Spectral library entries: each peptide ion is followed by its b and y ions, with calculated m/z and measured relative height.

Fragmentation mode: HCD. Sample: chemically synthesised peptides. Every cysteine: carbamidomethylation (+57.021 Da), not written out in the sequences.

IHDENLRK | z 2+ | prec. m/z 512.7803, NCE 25
456.238=1.00 <y7^2>,
774.410=0.84 <y6>,
251.150=0.45 <b2>,
659.383=0.14 <y5>,
147.113=0.10 <y1>,
366.177=0.07 <b3>,
911.469=0.03 <y7>

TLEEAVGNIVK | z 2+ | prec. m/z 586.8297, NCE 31
958.520=1.00 <y9>,
215.139=0.60 <b2>,
530.330=0.47 <y5>,
829.478=0.43 <y8>,
700.435=0.39 <y7>,
629.398=0.29 <y6>,
344.182=0.13 <b3>,
246.181=0.09 <y2>,
147.113=0.08 <y1>,
473.308=0.04 <y4>,
473.224=0.04 <b4>,
544.261=0.04 <b5>,
359.265=0.03 <y3>,
1071.604=0.02 <y10>,
927.478=0.01 <b9>,
315.203=0.01 <y6^2>,
643.330=0.01 <b6>,
536.306=0.01 <y10^2>,
814.394=0.01 <b8>,
350.721=0.01 <y7^2>

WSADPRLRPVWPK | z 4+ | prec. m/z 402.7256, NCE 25
383.573=1.00 <y9^3>,
460.183=0.06 <b4>,
474.605=0.05 <y12^3>,
274.119=0.03 <b2>,
244.166=0.01 <y2>,
574.856=0.01 <y9^2>,
589.825=0.01 <b10^2>,
147.113=0.01 <y1>,
445.595=0.01 <y11^3>,
345.156=0.01 <b3>,
626.366=0.01 <y5>,
487.930=0.01 <b12^3>,
430.245=0.01 <y3>,
448.279=0.01 <y7^2>,
313.687=0.01 <y5^2>,
351.222=0.01 <y8^3>,
421.916=0.01 <y10^3>

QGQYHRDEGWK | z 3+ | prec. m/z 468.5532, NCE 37
147.113=1.00 <y1>,
186.087=0.57 <b2>,
464.225=0.39 <y7^2>,
545.757=0.27 <y8^2>,
395.696=0.21 <y6^2>,
333.192=0.15 <y2>,
390.214=0.14 <y3>,
536.234=0.13 <b9^2>,
519.256=0.13 <y4>,
638.297=0.12 <y10^2>,
790.384=0.12 <y6>,
477.209=0.10 <b4>,
634.283=0.10 <y5>,
927.443=0.10 <y7>,
1090.506=0.06 <y8>,
385.688=0.04 <b6^2>

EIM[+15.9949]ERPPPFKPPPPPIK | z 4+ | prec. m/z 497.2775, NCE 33
373.230=1.00 <y10^3>,
373.234=1.00 <y7^2>,
551.355=0.61 <y5>,
745.461=0.57 <y7>,
454.302=0.50 <y4>,
648.408=0.49 <y6>,
147.113=0.30 <y1>,
357.250=0.27 <y3>,
607.868=0.21 <y11^2>,
581.992=0.18 <y15^3>,
324.708=0.16 <y6^2>,
559.342=0.15 <y10^2>,
656.395=0.12 <y12^2>,
532.980=0.12 <y14^3>,
260.197=0.07 <y2>,
437.281=0.06 <y8^2>,
243.134=0.06 <b2>,
405.581=0.04 <y11^3>,
437.932=0.04 <y12^3>,
873.556=0.04 <y8>,
489.966=0.03 <y13^3>,
479.252=0.03 <b12^3>,
619.687=0.03 <y16^3>,
576.304=0.02 <b15^3>,
386.687=0.02 <b6^2>,
435.213=0.02 <b7^2>,
1117.677=0.02 <y10>,
675.313=0.01 <b5>

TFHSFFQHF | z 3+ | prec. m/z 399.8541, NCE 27
303.145=1.00 <y2>,
812.373=0.84 <y6>,
548.754=0.67 <y8^2>,
166.086=0.64 <y1>,
475.219=0.62 <y7^2>,
578.272=0.54 <y4>,
431.204=0.26 <y3>,
386.182=0.22 <b3>,
473.214=0.18 <b4>,
725.341=0.17 <y5>,
620.283=0.09 <b5>,
767.351=0.07 <b6>,
289.640=0.07 <y4^2>,
384.179=0.05 <b6^2>,
895.410=0.05 <b7>

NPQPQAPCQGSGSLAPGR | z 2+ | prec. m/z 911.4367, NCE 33
1186.563=1.00 <y12>,
1482.712=0.79 <y15>,
340.162=0.46 <b3>,
741.860=0.45 <y15^2>,
329.193=0.43 <y3>,
1257.600=0.27 <y13>,
400.230=0.14 <y4>,
801.421=0.14 <y9>,
593.785=0.13 <y12^2>,
636.310=0.12 <b6>,
854.415=0.08 <y17^2>,
629.304=0.08 <y13^2>,
1385.659=0.08 <y14>,
212.103=0.07 <b2>,
929.480=0.07 <y10>,
657.368=0.06 <y7>,
1089.511=0.05 <y11>,
565.273=0.05 <b5>,
744.400=0.04 <y8>,
733.363=0.04 <b7>,
175.119=0.04 <y1>,
513.314=0.03 <y5>,
805.889=0.01 <y16^2>,
437.214=0.01 <b4>,
893.393=0.01 <b8>,
600.346=0.01 <y6>

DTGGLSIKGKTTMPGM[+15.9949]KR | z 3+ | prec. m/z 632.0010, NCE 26
604.324=1.00 <y5>,
839.461=0.83 <y16^2>,
725.897=0.56 <y13^2>,
217.082=0.31 <b2>,
302.665=0.27 <y5^2>,
645.840=0.26 <b13^2>,
331.125=0.21 <b4>,
625.839=0.19 <y11^2>,
175.119=0.16 <y1>,
810.950=0.14 <y15^2>,
682.381=0.14 <y12^2>,
444.209=0.14 <b5>,
469.233=0.14 <y8^2>,
735.364=0.13 <y6>,
782.439=0.11 <y14^2>,
836.412=0.10 <y7>,
529.796=0.09 <b11^2>,
561.792=0.08 <y10^2>,
368.186=0.08 <y6^2>,
957.536=0.07 <b10>,
580.320=0.07 <b12^2>,
418.710=0.06 <y7^2>,
860.442=0.06 <b17^2>,
937.459=0.05 <y8>,
531.241=0.04 <b6>,
507.271=0.04 <y4>

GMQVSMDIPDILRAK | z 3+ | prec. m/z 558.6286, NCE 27
629.845=1.00 <y11^2>,
812.499=0.93 <y7>,
679.379=0.81 <y12^2>,
743.408=0.58 <y13^2>,
406.753=0.43 <y7^2>,
317.128=0.37 <b3>,
586.329=0.22 <y10^2>,
189.069=0.19 <b2>,
463.295=0.19 <y8^2>,
520.809=0.18 <y9^2>,
600.419=0.10 <y5>,
1040.610=0.08 <y9>,
925.583=0.08 <y8>,
416.196=0.07 <b4>,
487.335=0.07 <y4>,
715.446=0.06 <y6>,
1258.682=0.06 <y11>,
374.251=0.03 <y3>,
503.228=0.03 <b5>,
749.296=0.02 <b7>,
1171.650=0.02 <y10>,
300.713=0.02 <y5^2>,
147.113=0.01 <y1>,
218.150=0.01 <y2>,
862.380=0.01 <b8>

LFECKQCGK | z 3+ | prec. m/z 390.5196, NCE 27
528.734=1.00 <y8^2>,
390.678=0.37 <y6^2>,
780.349=0.27 <y6>,
455.199=0.22 <y7^2>,
620.318=0.15 <y5>,
492.223=0.13 <y4>,
364.165=0.12 <y3>,
147.113=0.08 <y1>,
204.134=0.08 <y2>,
261.160=0.06 <b2>,
909.392=0.05 <y7>,
310.663=0.02 <y5^2>,
390.202=0.01 <b3>